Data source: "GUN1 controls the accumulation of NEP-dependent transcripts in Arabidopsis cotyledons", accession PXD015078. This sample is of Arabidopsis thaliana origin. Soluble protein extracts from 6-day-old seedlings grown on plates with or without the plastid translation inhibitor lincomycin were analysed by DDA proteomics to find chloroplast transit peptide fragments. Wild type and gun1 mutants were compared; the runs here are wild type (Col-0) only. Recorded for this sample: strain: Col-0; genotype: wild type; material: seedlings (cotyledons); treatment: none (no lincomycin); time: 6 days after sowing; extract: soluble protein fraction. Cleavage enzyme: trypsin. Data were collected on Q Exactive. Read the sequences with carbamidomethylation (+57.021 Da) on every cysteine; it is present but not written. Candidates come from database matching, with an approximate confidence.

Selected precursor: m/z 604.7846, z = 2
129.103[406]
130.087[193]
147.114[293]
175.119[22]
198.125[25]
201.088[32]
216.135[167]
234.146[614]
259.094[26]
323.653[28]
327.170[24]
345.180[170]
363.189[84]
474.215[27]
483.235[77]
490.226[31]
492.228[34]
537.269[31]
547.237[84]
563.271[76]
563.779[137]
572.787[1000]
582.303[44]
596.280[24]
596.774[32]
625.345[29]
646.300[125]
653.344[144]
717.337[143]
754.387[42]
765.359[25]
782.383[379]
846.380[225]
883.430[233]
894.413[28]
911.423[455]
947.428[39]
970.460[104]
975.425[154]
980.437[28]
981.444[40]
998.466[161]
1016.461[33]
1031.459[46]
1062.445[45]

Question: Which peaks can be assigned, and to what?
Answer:
m/z 147.114: y1 +K
m/z 234.146: y2 +S
m/z 363.189: y3 +E
m/z 492.228: y4 +E
m/z 563.271: y5 +A
m/z 547.237: b4
m/z 646.300: b5 +V
m/z 323.653: b5^2
m/z 717.337: b6 +A
m/z 846.380: b7 +E
m/z 975.425: b8 +E
m/z 1062.445: b9 +S
m/z 129.103: y1-18
m/z 130.087: y1-17
m/z 216.135: y2-18
m/z 345.180: y3-18
m/z 474.215: y4-18
m/z 483.235: b4-64
m/z 582.303: b5-64
m/z 653.344: b6-64
m/z 782.383: b7-64
m/z 911.423: b8-64
m/z 947.428: a8
m/z 572.787: prec-64^2
m/z 201.088: internal AE
m/z 259.094: internal EE

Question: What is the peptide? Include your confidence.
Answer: RM(ox)NEVAEESK
Confidence in the match: almost certain, 99%
Close rivals: -

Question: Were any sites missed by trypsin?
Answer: Count: 1. Location: after R1.

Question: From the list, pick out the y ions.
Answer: y1, y2, y3, y4 and y5.